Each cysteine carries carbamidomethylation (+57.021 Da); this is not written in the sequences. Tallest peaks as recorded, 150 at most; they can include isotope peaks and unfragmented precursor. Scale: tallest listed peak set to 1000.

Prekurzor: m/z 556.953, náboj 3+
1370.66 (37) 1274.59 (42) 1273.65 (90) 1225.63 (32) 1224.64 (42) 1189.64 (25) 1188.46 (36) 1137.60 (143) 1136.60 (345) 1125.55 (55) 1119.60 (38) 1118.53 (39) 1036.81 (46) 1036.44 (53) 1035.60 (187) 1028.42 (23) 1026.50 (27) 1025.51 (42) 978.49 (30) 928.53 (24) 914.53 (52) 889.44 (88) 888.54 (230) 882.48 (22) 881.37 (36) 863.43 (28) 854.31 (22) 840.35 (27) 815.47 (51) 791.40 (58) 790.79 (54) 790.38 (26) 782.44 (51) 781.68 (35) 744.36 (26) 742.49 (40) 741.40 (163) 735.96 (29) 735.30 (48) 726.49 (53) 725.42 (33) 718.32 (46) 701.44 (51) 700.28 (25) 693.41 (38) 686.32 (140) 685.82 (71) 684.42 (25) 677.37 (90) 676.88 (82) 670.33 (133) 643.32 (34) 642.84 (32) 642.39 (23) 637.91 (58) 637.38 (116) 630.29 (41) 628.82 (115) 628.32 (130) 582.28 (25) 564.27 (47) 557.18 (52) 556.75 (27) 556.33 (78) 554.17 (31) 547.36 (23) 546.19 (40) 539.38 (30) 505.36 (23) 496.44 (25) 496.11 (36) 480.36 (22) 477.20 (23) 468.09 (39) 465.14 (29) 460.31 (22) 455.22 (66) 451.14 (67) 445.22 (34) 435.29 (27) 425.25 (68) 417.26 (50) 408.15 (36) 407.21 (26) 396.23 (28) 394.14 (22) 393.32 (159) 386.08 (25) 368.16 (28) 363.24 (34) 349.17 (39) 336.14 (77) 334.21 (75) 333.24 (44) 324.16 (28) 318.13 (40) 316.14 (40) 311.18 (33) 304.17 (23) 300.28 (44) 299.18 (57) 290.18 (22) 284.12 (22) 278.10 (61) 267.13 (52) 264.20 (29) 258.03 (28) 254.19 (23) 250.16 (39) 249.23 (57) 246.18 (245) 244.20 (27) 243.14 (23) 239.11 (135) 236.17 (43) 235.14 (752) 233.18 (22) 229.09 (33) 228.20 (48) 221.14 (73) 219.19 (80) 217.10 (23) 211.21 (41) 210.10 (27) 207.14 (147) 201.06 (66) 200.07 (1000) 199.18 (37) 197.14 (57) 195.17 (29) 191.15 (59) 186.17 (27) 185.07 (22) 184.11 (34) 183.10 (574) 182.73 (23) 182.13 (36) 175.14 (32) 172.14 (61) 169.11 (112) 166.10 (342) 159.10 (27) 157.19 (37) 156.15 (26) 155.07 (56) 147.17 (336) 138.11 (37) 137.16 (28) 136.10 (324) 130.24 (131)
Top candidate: AQVPHTFFANYFVK (prob. 99%)
Elemental formula: C82H113N19O19
Calculated mass: 1667.8460 Da
Share of listed intensity explained: 44%
Cleavages seen: 11 of 13
Source protein: DUF6815 domain-containing protein (AB1Y20_023403, A0AB34JDR4)
Position in protein: 33-46
Taxon: Prymnesium parvum
Precursor neutral mass: 1667.837 Da
Order not fixed by the main ion series: A1-Q2, N10-Y11
Assigned peaks:
m/z 136.10: imm(Y)
m/z 147.17: y1+
m/z 172.14: a2+
m/z 182.13: b2-H2O+
m/z 183.10: b2-NH3+
m/z 200.07: b2+
m/z 246.18: y2+
m/z 299.18: b3+
m/z 393.32: y3+
m/z 394.14: y3+ isotope
m/z 396.23: b4+
m/z 628.32: y10-H2O++
m/z 637.38: y10++
m/z 670.33: y5+
m/z 676.88: y11-H2O++
m/z 686.32: y11++
m/z 741.40: y6+
m/z 742.49: y6+ isotope
m/z 888.54: y7+
m/z 889.44: y7+ isotope
m/z 928.53: b8+
m/z 1035.60: y8+
m/z 1036.44: y8+ isotope
m/z 1136.60: y9+
m/z 1137.60: y9+ isotope
m/z 1273.65: y10+
m/z 1274.59: y10+ isotope
m/z 1370.66: y11+

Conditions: The sample was prepared from Prymnesium parvum. Conditions of this sample: strain: 12B1; material: lyophilized cell pellet; extract: tryptic peptides (urea/SDS lysate). Enzymatic digestion was performed using trypsin. The spectra come from Orbitrap Fusion, and fragmentation was by HCD. MS2 resolution: low (0.5 m/z tolerance).